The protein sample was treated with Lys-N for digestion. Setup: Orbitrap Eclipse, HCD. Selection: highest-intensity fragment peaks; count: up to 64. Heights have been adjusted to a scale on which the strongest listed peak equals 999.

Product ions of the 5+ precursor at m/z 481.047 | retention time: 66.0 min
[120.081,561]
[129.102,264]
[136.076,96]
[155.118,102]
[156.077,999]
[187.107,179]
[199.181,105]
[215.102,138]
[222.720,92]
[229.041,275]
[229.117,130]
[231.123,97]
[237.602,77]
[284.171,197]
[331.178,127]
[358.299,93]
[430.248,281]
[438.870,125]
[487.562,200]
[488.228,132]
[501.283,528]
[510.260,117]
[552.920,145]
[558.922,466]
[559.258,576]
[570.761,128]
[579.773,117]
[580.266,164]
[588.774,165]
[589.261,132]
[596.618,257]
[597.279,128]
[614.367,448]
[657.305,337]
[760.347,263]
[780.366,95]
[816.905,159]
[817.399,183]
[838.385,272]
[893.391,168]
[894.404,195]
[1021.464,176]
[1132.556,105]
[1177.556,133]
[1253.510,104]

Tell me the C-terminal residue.
Histidine, i.e. H.

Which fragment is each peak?
immonium F 120.081
immonium Y 136.076
y1+ 156.077
int. DV-CO 187.107
int. DV 215.102
int. ID 229.117
y2+ 284.171
b3+ 331.178
b4+ 430.248
y12+++ 487.562
b5+ 501.283
y14+++ 558.922
y14+++ isotope 559.258
y10-H2O++ 579.773
y10-NH3++ 580.266
y10++ 588.774
y15+++ 596.618
b6+ 614.367
y11++ 657.305
y13++ 780.366

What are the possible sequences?
KAMVALIDVFHQYSGREGDKH
Estimated confidence: 99%